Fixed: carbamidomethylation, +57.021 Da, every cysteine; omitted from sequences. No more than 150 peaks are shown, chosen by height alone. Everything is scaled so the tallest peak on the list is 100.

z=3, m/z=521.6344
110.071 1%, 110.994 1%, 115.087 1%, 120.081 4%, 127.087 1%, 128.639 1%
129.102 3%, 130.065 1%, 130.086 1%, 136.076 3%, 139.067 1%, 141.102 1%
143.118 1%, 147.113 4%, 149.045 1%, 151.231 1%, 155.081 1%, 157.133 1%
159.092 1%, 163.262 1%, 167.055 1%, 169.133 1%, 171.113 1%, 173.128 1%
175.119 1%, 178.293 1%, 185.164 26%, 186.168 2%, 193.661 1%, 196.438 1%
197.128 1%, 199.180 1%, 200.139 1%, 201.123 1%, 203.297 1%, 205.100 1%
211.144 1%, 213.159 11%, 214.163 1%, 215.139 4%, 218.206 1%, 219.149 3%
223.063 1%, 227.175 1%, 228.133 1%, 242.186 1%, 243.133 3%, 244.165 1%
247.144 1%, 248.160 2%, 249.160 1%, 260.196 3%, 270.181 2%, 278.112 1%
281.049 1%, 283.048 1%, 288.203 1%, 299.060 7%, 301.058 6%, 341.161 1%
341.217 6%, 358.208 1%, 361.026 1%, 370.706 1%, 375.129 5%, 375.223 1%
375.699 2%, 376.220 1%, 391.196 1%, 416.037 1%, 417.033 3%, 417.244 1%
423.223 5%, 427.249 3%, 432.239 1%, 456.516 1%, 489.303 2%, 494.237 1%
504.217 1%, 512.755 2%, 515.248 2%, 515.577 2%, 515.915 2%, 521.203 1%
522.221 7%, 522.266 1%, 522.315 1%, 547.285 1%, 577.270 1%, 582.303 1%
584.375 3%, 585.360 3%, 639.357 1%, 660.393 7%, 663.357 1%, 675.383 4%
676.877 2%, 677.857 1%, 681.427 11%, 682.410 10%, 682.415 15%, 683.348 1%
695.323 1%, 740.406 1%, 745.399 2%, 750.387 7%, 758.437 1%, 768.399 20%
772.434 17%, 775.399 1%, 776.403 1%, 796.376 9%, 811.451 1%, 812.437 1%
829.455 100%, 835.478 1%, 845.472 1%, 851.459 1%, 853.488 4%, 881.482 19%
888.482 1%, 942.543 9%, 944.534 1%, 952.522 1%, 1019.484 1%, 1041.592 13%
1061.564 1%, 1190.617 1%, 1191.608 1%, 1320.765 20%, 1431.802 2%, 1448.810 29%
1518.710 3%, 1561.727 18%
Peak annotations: 147.113: y1; 260.196: y2; 375.223: y3; 585.360: y5; 682.415: y6; 1320.765: y13; 243.133: b2; 768.399: b8; 881.482: b9; 129.102: y1-H2O; 130.086: y1-NH3; 242.186: y2-H2O; 1431.802: y14-H2O; 663.357: b7-H2O; 750.387: b8-H2O; 375.699: b8-H2O++; 432.239: b9-H2O++; 215.139: a2; 740.406: a8; 853.488: a9; 423.223: internal PPLN(deam)
Plausible peptides:
#1 IEGRPGASLPPLN(deam)LK - low, 50%
#2 IEGRPGASLPPLNLK with an M+1 precursor - very low, 30%
The extra dalton could be deamidation or an isotope peak.

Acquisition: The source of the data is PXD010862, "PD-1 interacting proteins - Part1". Sample: Mus musculus. Recorded for this sample: material: CD4+ effector T cells; extract: Strep-Tactin affinity purification of PD-1 complexes. Proteolysis: trypsin. MS/MS acquired on Orbitrap Fusion Lumos. Fragment peaks have been charge-reduced to 1+ wherever their charge could be determined.